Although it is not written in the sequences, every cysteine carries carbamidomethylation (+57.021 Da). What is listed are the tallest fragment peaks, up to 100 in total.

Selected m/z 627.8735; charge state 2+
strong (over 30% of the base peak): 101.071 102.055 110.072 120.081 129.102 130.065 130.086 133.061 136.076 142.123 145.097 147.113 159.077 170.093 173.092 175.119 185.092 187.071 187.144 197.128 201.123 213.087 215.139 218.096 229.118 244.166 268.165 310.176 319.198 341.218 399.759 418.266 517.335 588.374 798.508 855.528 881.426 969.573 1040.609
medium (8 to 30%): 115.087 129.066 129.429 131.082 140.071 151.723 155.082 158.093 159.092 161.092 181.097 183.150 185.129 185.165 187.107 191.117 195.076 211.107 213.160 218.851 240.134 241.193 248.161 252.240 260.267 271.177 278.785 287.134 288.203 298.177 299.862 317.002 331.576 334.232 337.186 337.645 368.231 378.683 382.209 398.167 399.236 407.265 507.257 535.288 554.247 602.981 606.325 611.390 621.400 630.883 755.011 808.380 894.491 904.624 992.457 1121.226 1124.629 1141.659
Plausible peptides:
1) ITANGPLAVVATK - 0.99
Chemical formula: C56H99N15O17 | Monoisotopic mass: 1253.7343 Da | Intensity explained: 36% | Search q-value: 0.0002
Marked peaks: 129.10 y1-H2O; 130.09 y1-NH3; 147.11 y1; 187.14 a2; 197.13 b2-H2O; 215.14 b2; 248.16 y2; 268.17 b3-H2O; 287.13 int(TAN); 319.20 y3; 341.22 int(AVVA); 382.21 b4-H2O; 399.76 y8^2; 418.27 y4; 517.34 y5; 588.37 y6; 798.51 y8; 855.53 y9; 969.57 y10; 1040.61 y11; 1124.63 y12-NH3; 1141.66 y12

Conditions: The study's record names Homo sapiens and Mycobacterium tuberculosis H37Rv. Experimental condition: material: exhaled breath condensate; extract: total protein, trypsin digest. Proteins were proteolysed with trypsin. For these measurements the instrument was Q Exactive HF-X.